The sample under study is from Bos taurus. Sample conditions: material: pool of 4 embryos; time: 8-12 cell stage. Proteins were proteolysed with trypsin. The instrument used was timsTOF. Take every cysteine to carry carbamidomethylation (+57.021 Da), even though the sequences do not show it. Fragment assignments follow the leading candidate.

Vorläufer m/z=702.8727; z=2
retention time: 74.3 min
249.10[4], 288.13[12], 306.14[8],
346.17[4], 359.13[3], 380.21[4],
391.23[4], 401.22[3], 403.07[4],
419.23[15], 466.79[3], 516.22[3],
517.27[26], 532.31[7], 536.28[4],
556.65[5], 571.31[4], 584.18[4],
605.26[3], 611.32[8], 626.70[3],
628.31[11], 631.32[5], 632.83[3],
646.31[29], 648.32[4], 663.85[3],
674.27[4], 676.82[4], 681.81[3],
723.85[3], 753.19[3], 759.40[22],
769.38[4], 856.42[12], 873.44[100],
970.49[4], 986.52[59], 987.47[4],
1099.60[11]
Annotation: 517.27 -> y(5)+, 646.31 -> y(6)+ +E, 759.40 -> y(7)+ +L, 380.21 -> y(7)++, 873.44 -> y(8)+ +N, 986.52 -> y(9)+ +I, 1099.60 -> y(10)+ +L, 306.14 -> b(3)+ +GTF, 419.23 -> b(4)+ +L, 532.31 -> b(5)+ +I, 628.31 -> y(6)-H2O+, 856.42 -> y(8)-NH3+, 288.13 -> b(3)-H2O+, 401.22 -> b(4)-H2O+, 391.23 -> a(4)+
Plausible peptides:
1) GTFLINLEGGDIR: secure, 99%
Calculated mass: 1403.7409 Da; Share of listed intensity explained: 77%; Bonds covered: 6 of 12; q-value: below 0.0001; Species: Bos taurus; Observed mass: 1403.731 Da